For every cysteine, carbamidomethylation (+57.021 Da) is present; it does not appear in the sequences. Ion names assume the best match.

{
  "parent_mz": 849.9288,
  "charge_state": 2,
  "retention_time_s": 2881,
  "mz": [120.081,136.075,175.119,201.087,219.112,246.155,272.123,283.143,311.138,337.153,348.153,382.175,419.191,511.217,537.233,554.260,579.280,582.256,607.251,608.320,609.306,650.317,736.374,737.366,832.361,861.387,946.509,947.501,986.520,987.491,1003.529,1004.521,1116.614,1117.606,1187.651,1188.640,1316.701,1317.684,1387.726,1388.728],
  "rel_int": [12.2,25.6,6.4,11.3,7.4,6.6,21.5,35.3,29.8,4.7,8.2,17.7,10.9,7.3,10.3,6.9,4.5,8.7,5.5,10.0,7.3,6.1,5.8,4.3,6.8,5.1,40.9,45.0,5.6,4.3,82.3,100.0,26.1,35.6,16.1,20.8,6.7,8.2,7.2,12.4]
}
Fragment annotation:
- 175.119: y1
- 246.155: y2
- 608.320: y5
- 737.366: y6
- 947.501: y8
- 1004.521: y9
- 1117.606: y10
- 1188.640: y11
- 1317.684: y12
- 1388.728: y13
- 311.138: b2
- 382.175: b3
- 511.217: b4
- 582.256: b5
- 986.520: y9-H2O
- 987.491: y9-NH3
- 283.143: a2
- 554.260: a5
- 201.087: internal AE
- 219.112: internal FA
- 272.123: internal AEA
- 419.191: internal FAEA
- 120.081: imm F
- 136.075: imm Y
Shortlist:
1. YFAEALGPLQ(deam)SFQAR, low
2. YFAEALGPLQSFQ(deam)AR, low
Too few site-determining ions to place the modification firmly.

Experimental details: Sample origin: Homo sapiens. The sample was digested using trypsin. Fragment ions were generated by HCD.